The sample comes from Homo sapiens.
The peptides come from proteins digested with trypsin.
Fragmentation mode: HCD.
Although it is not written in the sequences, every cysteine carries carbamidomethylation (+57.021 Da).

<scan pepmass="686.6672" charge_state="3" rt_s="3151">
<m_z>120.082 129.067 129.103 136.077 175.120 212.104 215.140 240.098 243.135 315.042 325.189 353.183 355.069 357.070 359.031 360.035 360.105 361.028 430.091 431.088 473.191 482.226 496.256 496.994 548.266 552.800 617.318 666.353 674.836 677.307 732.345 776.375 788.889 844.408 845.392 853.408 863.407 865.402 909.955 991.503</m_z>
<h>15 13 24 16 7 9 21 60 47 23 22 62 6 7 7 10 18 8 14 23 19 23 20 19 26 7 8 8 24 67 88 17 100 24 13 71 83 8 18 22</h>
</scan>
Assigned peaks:
ion	m/z
y1	175.120
y4	548.266
y5	677.307
y6	776.375
y7	863.407
y8	991.503
y8++	496.256
y9++	552.800
y10++	617.318
y11++	674.836
y12++	732.345
y13++	788.889
y14++	853.408
y15++	909.955
b2	240.098
b3	353.183
b4	482.226
y7-H2O	845.392
y14-H2O++	844.408
a2	212.104
a3	325.189
LE-CO internal	215.140
LE internal	243.135
DDE internal	360.105
ELDD internal	473.191
Top candidate: (pyro)-QQLELDDELKSVENQMR
Confidence in the match: 99%
Also possible: none
Modified residues: cyclisation to pyroglutamate on the N-terminus
Formula: C85H140N24O33S
Theoretical neutral mass: 2056.9735 Da
Backbone bonds with an ion: 13 of 16
Protein's organism: Homo sapiens